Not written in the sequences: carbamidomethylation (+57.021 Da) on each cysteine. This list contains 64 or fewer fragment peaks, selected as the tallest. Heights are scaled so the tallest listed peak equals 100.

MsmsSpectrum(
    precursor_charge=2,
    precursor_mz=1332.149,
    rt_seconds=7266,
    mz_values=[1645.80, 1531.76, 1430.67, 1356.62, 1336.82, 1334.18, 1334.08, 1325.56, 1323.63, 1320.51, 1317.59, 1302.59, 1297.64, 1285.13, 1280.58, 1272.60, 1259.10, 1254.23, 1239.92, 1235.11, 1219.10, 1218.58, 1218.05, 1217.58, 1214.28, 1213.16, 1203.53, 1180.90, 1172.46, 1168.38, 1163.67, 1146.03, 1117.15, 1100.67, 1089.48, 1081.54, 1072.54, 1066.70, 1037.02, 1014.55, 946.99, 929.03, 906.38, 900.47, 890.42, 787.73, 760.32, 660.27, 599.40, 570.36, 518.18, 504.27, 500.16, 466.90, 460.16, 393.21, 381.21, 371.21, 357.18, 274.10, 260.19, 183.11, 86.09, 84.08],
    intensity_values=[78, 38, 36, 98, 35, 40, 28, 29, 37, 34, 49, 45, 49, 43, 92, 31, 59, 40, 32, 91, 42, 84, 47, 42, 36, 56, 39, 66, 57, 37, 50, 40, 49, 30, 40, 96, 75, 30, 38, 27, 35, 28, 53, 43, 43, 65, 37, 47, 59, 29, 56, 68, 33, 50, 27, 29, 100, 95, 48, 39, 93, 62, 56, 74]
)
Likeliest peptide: LDASDAGEFLITLGEQLRDDDELK
Conf.: very likely
Formula: C114H183N29O44 | Calculated mass: 2662.2974 Da | Intensity explained: 17% | Bond coverage: 5 of 23 | Measured neutral mass: 2662.283 Da | Order not fixed by the main ion series: L1-F9, T12-L17, R18-D20, D21-L23
Peak annotations: y19-H2O++ = 1072.54, immonium K-NH3 = 84.08, y4 = 504.27, b23++ = 1259.10, immonium L/I = 86.09, b9 = 906.38, y7 = 890.42, y18-H2O++ = 1037.02, y13 = 1531.76, p-NH3++ = 1323.63

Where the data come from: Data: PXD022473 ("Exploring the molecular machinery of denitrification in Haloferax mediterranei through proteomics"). The material is from Haloferax mediterranei ATCC 33500. Conditions of this sample: strain: R-4 (ATCC 33500); material: membrane fraction (detergent micelles); genotype: wild type; treatment: anaerobic with 50 mM nitrate (denitrifying); time: 6 days anaerobic incubation; medium: 20% salt water with 0.5% yeast extract; extract: Triton X-100 solubilised membrane proteins; method: reversed-phase peptide LC, positive ESI QTOF, Auto MS/MS. Peptides were generated by digestion with trypsin. MS2 fragmentation method: CID.